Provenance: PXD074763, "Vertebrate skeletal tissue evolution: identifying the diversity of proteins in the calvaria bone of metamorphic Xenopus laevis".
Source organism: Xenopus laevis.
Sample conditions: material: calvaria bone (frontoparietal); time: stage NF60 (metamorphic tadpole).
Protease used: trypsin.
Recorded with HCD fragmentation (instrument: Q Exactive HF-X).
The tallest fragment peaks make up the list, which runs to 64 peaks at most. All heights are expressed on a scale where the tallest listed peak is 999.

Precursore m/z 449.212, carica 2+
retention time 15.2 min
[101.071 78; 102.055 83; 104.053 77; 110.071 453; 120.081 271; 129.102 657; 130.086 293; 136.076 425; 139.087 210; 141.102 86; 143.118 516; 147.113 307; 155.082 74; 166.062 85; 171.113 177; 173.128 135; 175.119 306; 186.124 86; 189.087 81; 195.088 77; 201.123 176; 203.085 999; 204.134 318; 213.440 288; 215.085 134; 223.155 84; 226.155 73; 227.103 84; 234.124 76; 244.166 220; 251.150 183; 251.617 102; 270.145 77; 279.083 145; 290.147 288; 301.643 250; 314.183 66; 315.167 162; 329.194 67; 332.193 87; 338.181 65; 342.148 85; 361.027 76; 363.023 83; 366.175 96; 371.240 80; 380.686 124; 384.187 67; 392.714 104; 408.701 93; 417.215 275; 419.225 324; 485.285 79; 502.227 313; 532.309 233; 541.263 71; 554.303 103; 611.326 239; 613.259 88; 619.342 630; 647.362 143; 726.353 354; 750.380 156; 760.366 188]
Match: M[Oxidation]MSLSQGK
Confidence: 0.95
Other candidates: none in contention
Chemical formula: C35H64N10O13S2
Monoisotopic mass: 896.4096 Da
Intensity explained: 32%
Bond coverage: 7 of 7
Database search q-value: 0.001
Precursor neutral mass: 896.409 Da
Peaks accounted for:
y1 +K	147.113
y2 +G	204.134
y3 +Q	332.193
y4 +S	419.225
y5 +L	532.309
y6 +S	619.342
y7 +M	750.380
b2 +M[Oxidation]M	279.083
y1-H2O	129.102
y1-NH3	130.086
y2-H2O	186.124
y3-H2O	314.183
y3-NH3	315.167
b2-CH4SO	215.085
p-CH4SO++	417.215
Imm-Q	101.071
Imm-M	104.053